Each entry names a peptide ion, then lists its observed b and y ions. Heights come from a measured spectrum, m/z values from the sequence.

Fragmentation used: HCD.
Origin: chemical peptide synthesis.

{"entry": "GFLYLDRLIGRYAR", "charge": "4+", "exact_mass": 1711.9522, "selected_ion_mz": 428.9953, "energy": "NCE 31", "peakList": [[175.119, 30, "y1"], [205.097, 40, "b2"], [335.542, 90, "y8(3+)"], [373.884, 10, "y9(3+)"], [411.579, 80, "y10(3+)"], [424.759, 10, "y7(2+)"], [465.933, 500, "y11(3+)"], [502.809, 20, "y8(2+)"], [503.628, 999, "y12(3+)"], [552.651, 10, "y13(3+)"], [616.865, 10, "y10(2+)"], [698.396, 10, "y11(2+)"]]}

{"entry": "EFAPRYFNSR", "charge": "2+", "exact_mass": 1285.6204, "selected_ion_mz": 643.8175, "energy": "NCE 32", "peakList": [[175.119, 210, "y1"], [277.118, 315, "b2"], [470.243, 210, "y7(2+)"], [505.762, 105, "y8(2+)"], [523.262, 105, "y4"], [579.296, 999, "y9(2+)"], [686.326, 210, "y5"], [1025.484, 53, "b8"], [1112.516, 53, "b9"]]}

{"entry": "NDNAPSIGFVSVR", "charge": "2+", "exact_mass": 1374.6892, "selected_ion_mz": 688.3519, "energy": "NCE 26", "peakList": [[175.119, 30, "y1"], [230.077, 210, "b2"], [344.120, 230, "b3"], [361.219, 70, "y3"], [415.157, 400, "b4"], [460.288, 40, "y4"], [481.277, 150, "y9(2+)"], [516.795, 30, "y10(2+)"], [607.356, 30, "y5"], [664.378, 250, "y6"], [777.462, 40, "y7"], [864.494, 60, "y8"], [961.547, 999, "y9"], [1032.584, 100, "y10"], [1146.627, 60, "y11"]]}

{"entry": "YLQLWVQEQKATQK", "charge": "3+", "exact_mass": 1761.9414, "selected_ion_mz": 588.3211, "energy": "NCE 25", "peakList": [[147.113, 40, "y1"], [275.171, 20, "y2"], [277.155, 250, "b2"], [376.219, 20, "y3"], [405.213, 160, "b3"], [416.730, 20, "y7(2+)"], [447.256, 20, "y4"], [480.759, 60, "y8(2+)"], [518.297, 40, "b4"], [530.293, 140, "y9(2+)"], [575.351, 10, "y5"], [623.333, 400, "y10(2+)"], [679.875, 480, "y11(2+)"], [703.410, 20, "y6"], [704.377, 20, "b5"], [743.904, 999, "y12(2+)"], [744.896, 340, "b12(2+)"], [800.446, 180, "y13(2+)"], [832.452, 40, "y7"], [931.504, 10, "b7"], [960.511, 30, "y8"], [1059.579, 30, "y9"], [1245.659, 20, "y10"]]}

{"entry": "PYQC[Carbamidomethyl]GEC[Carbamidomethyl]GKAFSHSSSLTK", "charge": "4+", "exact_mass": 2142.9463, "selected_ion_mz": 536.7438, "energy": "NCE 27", "peakList": [[147.113, 454, "y1"], [248.160, 182, "y2"], [261.123, 636, "b2"], [380.203, 182, "y7(2+)"], [389.182, 363, "b3"], [423.719, 182, "y8(2+)"], [448.277, 91, "y4"], [470.566, 272, "y13(3+)"], [532.588, 91, "y15(3+)"], [535.309, 272, "y5"], [576.234, 91, "b10(2+)"], [585.931, 636, "y16(3+)"], [595.244, 91, "b16(3+)"], [622.341, 818, "y6"], [625.330, 363, "y12(2+)"], [628.617, 908, "y17(3+)"], [649.768, 91, "b11(2+)"], [666.621, 272, "b18(3+)"], [682.972, 999, "y18(3+)"], [693.284, 91, "b12(2+)"], [705.346, 363, "y13(2+)"], [735.277, 182, "b6"], [759.400, 91, "y7"], [798.378, 363, "y15(2+)"], [846.432, 91, "y8"], [878.393, 545, "y16(2+)"]]}

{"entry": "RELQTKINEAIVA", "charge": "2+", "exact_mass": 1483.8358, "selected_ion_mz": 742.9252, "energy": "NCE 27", "peakList": [[189.123, 53, "y2"], [399.235, 53, "b3"], [527.294, 210, "b4"], [556.807, 105, "b9(2+)"], [592.325, 473, "b10(2+)"], [628.341, 263, "b5"], [648.867, 999, "b11(2+)"], [698.401, 579, "b12(2+)"], [756.436, 105, "b6"], [869.520, 210, "b7"]]}

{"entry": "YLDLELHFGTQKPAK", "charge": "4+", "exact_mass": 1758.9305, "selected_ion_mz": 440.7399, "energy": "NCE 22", "peakList": [[147.113, 57, "y1"], [277.155, 151, "b2"], [315.203, 57, "y3"], [376.217, 38, "y10(3+)"], [392.182, 38, "b3"], [419.231, 19, "y11(3+)"], [438.751, 38, "y8(2+)"], [456.926, 113, "y12(3+)"], [495.268, 999, "y13(3+)"], [507.280, 113, "y9(2+)"], [532.963, 339, "y14(3+)"], [563.822, 132, "y10(2+)"], [571.356, 19, "y5"], [628.343, 452, "y11(2+)"], [684.885, 189, "y12(2+)"], [742.399, 151, "y13(2+)"]]}